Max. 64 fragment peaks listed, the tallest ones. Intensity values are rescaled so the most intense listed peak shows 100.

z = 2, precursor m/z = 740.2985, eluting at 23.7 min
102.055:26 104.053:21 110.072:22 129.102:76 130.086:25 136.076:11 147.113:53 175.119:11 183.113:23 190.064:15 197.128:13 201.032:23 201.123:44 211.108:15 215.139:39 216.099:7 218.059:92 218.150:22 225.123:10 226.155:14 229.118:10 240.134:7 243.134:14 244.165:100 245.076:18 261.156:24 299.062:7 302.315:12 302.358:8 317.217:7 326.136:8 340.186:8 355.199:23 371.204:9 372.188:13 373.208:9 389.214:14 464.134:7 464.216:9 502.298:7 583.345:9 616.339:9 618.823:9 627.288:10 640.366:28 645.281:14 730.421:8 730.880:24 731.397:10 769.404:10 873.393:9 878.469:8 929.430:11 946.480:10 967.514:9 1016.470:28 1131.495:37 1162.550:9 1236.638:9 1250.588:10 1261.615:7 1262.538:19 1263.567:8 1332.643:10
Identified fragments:
102.055 → immonium E
104.053 → immonium M
129.102 → y1-H2O
130.086 → y1-NH3
147.113 → y1
190.064 → a2
215.139 → int. LE-CO
218.059 → b2
225.123 → int. LE-H2O
226.155 → y2-H2O
243.134 → int. LE
244.165 → y2
340.186 → int. PLE
355.199 → y3-H2O
373.208 → y3
583.345 → y5
640.366 → y6
769.404 → y7
929.430 → y8
1016.470 → y9
1131.495 → y10
1262.538 → y11
Sequence: GC[Carbamidomethyl]MDSC[Carbamidomethyl]EGPLEPK
Chance of being right: 99%
Close rivals: none
Chemical formula: C58H94N16O23S3
Monoisotopic mass: 1478.5840 Da
Mass error: -1.0 ppm
Matched intensity: 56%
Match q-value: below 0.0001
Observed mass: 1478.582 Da
Residues whose order the peaks leave open: G1-C2, P9-L10

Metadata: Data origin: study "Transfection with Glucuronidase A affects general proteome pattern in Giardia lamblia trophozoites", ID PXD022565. Taxon: Giardia duodenalis assemblage B. The peptides result from digestion with trypsin. Spectra were recorded on Q Exactive HF using HCD fragmentation.